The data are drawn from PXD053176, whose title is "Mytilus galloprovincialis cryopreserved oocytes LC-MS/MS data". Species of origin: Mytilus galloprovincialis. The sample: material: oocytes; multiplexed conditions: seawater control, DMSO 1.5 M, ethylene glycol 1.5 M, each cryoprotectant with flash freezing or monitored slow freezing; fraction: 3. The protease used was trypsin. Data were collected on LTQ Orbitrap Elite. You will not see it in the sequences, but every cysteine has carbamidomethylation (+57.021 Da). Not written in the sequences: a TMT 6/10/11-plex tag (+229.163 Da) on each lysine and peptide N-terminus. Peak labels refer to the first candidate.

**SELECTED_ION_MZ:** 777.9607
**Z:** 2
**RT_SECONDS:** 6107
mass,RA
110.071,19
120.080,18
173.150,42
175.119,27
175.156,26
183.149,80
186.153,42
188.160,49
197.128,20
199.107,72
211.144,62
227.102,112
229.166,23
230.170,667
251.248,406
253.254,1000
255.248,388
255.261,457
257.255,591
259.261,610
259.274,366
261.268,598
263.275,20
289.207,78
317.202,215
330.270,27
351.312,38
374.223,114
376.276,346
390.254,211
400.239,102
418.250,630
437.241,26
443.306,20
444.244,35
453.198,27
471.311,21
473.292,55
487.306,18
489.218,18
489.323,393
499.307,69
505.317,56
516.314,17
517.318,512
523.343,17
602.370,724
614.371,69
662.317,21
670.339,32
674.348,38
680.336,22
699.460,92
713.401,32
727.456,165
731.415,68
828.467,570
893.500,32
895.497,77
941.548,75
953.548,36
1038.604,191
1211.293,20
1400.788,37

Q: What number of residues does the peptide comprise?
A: Residues: 10.

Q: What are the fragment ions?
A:
  183.149 int. PL-CO
  197.128 int. VP
  199.107 int. PE-CO
  211.144 int. PL
  227.102 int. PE
  230.170 tag ion
  289.207 a1
  317.202 b1
  376.276 y1
  390.254 a2
  400.239 b2-H2O
  418.250 b2
  437.241 int. PLPE
  453.198 int. PEPE
  487.306 y2-H2O
  489.323 a3
  499.307 b3-H2O
  505.317 y2
  517.318 b3
  602.370 y3
  614.371 b4
  699.460 a5
  713.401 y4-H2O
  727.456 b5
  731.415 y4
  828.467 y5
  941.548 y6
  953.548 b7
  1038.604 y7

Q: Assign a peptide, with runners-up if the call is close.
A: STVPLPEPEK
ID confidence: 99%

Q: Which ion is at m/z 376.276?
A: The peak at m/z 376.276 comes from y1, that is, the last residue (K), charge 1+.